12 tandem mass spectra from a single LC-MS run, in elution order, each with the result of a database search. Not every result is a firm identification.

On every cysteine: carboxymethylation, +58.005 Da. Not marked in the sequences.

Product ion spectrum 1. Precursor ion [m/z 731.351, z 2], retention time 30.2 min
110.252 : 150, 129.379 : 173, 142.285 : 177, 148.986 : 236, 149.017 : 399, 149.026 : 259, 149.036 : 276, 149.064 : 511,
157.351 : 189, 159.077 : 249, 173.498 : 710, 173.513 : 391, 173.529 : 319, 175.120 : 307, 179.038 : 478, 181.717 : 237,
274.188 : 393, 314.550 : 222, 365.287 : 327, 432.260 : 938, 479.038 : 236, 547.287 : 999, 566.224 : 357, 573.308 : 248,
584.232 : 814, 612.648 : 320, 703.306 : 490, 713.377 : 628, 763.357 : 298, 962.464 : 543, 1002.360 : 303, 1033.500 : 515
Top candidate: unidentified

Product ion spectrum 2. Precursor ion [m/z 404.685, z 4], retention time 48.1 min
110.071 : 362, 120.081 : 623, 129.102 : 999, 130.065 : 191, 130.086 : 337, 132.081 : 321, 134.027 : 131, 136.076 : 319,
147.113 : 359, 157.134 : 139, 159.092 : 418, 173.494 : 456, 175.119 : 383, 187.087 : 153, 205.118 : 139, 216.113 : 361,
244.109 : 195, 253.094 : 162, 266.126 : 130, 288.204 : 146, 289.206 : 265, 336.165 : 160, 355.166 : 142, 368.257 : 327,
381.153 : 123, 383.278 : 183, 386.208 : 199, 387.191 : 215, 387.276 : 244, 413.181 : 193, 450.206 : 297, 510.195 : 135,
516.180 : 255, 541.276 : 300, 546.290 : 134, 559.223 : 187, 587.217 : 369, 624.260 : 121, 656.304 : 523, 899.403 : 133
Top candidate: QDKCALGWDHQEK (probable, 90%)
Matched intensity: 49%
Backbone bonds with an ion: 4 of 12
Protein: Src substrate cortactin (CTTN, Q14247)
Species: Homo sapiens
Peak labels:
  110.071 immonium H
  129.102 y1-H2O
  130.086 y1-NH3
  147.113 y1
  159.092 immonium W
  355.166 b3-NH3
  381.153 internal DHQ
  386.208 y3-H2O
  387.191 y3-NH3
  413.181 y6-NH3^2+
  450.206 y7^2+
  510.195 internal DHQE
  516.180 b4-NH3
  541.276 y4
  587.217 b5-NH3
  656.304 y5
  899.403 y7

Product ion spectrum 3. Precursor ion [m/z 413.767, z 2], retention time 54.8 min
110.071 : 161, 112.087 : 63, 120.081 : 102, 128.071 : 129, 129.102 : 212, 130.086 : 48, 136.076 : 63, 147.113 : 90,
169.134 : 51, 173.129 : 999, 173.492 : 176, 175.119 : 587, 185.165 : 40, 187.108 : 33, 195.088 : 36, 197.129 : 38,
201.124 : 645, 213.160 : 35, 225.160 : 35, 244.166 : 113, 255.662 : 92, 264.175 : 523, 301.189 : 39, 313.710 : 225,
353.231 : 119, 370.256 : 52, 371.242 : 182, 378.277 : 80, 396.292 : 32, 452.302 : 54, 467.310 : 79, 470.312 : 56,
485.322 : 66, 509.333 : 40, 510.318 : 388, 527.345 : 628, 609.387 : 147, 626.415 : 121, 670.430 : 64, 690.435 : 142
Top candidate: RTLPAIR (outside chance, 20%); else PRVGKAAK (outside chance, 10%)
The fragments do not clearly separate these candidates.
Peak labels (first sequence):
  112.087 immonium R-NH3
  175.119 y1
  353.231 b3-H2O
  371.242 b3
  670.430 y6

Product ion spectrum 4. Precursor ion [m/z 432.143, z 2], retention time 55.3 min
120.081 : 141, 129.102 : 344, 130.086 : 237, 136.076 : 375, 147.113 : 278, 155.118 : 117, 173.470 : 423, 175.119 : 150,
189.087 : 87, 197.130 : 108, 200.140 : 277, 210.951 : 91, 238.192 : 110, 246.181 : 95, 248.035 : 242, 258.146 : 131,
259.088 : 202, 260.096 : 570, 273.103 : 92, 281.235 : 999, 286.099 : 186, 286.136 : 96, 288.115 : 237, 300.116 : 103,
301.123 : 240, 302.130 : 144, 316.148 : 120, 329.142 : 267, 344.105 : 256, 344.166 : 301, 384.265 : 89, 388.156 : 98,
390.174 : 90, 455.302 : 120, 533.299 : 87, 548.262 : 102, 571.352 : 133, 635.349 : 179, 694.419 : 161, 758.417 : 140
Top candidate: not identified

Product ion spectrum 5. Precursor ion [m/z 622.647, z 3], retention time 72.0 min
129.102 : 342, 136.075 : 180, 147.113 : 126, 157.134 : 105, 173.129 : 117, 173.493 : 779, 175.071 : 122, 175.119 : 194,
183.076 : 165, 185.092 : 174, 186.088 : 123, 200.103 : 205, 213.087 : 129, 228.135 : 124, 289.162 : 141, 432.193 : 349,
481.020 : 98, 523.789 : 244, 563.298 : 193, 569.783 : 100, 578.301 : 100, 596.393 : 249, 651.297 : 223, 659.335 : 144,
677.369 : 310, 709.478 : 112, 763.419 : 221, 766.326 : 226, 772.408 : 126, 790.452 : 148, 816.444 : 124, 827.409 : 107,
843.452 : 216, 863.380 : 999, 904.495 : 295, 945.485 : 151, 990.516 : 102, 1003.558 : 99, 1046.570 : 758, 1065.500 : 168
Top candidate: SKFSGAVLNVPDTSDNSK (probable, 90%)
Matched intensity: 38%
Backbone bonds with an ion: 8 of 17
Protein: Serine/threonine-protein kinase MRCK beta (CDC42BPB, Q9Y5S2)
Species: Homo sapiens
Peak labels:
  129.102 y1-H2O
  147.113 y1
  228.135 internal GAV
  432.193 y8^2+
  578.301 b6
  651.297 y6
  677.369 b7
  766.326 y7
  790.452 b8
  863.380 y8
  904.495 b9
  1003.558 b10

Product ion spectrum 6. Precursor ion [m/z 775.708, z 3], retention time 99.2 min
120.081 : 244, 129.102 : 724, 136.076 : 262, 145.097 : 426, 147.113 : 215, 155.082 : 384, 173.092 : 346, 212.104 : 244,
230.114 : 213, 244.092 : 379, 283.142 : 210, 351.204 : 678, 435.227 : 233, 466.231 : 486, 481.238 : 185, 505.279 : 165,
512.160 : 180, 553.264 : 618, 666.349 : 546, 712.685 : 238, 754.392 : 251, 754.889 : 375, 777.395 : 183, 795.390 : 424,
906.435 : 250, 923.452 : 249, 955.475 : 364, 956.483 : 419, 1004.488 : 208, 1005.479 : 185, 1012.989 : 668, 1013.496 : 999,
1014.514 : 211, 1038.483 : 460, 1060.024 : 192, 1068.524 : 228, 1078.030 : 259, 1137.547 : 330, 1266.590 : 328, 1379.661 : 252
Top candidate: no reliable match

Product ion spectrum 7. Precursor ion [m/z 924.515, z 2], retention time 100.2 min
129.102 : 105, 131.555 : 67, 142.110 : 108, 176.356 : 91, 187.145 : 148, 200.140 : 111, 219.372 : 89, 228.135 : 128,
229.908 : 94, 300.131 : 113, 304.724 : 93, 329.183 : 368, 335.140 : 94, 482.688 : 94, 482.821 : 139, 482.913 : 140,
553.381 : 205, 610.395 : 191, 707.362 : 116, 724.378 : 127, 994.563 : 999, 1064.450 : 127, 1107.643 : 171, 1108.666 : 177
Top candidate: TLNINGQIPTGEGPPLVK (probable, 90%)
Matched intensity: 62%
Backbone bonds with an ion: 5 of 17
Protein: Protein 4.1 (EPB41, P11171)
Species: Homo sapiens
Peak labels:
  129.102 y1-H2O
  187.145 a2
  200.140 internal LN-CO
  228.135 internal LN
  300.131 internal NGQ
  329.183 b3
  553.381 y5
  610.395 y6
  994.563 y10
  1107.643 y11

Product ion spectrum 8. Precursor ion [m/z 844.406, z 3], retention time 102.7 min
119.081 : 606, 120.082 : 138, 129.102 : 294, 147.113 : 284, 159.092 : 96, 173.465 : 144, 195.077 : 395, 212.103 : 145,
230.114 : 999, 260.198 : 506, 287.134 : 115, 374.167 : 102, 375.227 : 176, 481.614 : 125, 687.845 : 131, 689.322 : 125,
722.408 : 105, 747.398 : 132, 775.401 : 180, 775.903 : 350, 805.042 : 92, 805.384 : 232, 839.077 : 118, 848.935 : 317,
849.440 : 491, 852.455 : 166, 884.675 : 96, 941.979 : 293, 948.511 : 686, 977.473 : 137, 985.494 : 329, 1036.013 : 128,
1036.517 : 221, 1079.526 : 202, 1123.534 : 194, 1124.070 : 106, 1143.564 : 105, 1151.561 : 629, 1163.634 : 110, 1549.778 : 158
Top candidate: TQGSSTSWFGSNQSKPEFTVDLK (secure, 99%)
Matched intensity: 67%
Backbone bonds with an ion: 14 of 22
Protein: Rho GTPase-activating protein 12 (ARHGAP12, Q8IWW6)
Species: Homo sapiens
Peak labels:
  120.082 immonium F
  129.102 y1-H2O
  147.113 y1
  159.092 immonium W
  212.103 b2-H2O
  230.114 b2
  260.198 y2
  287.134 b3
  374.167 b4
  375.227 y3
  722.408 y6
  775.401 y14^2+
  848.935 y15^2+
  849.440 y15^2+ M+1
  941.979 y16^2+
  948.511 y8
  985.494 y17^2+
  1036.013 y18^2+
  1036.517 y18^2+ M+1
  1079.526 y19^2+
  1151.561 y21^2+
  1163.634 y10
  1549.778 y14

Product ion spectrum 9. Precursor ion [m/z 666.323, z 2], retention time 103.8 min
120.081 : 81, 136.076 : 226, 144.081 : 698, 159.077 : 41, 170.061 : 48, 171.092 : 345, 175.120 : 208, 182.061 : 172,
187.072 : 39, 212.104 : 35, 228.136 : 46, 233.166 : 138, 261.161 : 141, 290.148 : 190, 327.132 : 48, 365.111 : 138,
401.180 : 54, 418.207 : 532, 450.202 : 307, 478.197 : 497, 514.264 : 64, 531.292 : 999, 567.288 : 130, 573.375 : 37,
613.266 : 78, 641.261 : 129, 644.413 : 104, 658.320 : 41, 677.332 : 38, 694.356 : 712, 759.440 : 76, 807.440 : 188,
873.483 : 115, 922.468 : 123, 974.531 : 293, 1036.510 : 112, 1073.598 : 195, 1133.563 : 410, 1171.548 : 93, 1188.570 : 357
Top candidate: unassigned

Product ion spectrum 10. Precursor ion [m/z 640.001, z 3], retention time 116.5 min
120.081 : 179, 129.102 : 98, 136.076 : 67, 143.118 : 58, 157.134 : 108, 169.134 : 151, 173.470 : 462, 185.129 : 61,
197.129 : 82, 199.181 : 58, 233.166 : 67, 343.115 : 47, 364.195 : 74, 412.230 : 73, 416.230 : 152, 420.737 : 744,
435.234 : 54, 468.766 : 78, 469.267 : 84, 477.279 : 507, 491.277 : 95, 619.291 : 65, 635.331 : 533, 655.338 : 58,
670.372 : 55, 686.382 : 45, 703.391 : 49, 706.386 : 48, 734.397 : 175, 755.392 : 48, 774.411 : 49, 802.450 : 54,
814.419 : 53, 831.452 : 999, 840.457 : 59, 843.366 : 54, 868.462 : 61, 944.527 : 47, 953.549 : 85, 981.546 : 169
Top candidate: none found

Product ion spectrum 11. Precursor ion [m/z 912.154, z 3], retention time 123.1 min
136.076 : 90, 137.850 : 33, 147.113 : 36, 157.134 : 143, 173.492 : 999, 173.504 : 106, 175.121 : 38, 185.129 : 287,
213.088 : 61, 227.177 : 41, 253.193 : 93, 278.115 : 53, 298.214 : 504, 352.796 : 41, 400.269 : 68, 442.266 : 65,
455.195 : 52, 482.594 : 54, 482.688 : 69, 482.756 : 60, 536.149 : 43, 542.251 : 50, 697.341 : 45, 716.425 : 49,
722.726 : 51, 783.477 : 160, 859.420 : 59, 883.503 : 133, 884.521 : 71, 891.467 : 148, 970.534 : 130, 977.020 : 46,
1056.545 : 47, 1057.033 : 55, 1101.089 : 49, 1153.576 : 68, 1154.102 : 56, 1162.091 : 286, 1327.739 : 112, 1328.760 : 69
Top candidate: unidentified
Part of the spectrum fits: AILLPDLSEPNNEPLFSPASEVPRK, charge 3, m/z 911.82; its peaks: y1 147.113, b2 185.129, b3 298.214, y3 400.269, y8 883.503, y9 970.534, y12 1327.739

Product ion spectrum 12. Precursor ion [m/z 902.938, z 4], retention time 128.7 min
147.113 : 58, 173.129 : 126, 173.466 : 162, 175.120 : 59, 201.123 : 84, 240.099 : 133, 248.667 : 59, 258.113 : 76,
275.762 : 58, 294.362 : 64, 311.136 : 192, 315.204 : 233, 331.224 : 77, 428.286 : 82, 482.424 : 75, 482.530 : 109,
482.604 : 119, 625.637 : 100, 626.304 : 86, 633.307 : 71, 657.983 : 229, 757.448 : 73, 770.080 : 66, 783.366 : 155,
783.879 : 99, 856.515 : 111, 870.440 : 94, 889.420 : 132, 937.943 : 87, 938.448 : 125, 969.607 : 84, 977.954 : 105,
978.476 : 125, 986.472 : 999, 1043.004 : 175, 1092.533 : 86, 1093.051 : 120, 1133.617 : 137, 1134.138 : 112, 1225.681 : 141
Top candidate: no confident match

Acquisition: The sample is from Homo sapiens. The digestion used trypsin. Acquired on Orbitrap Fusion.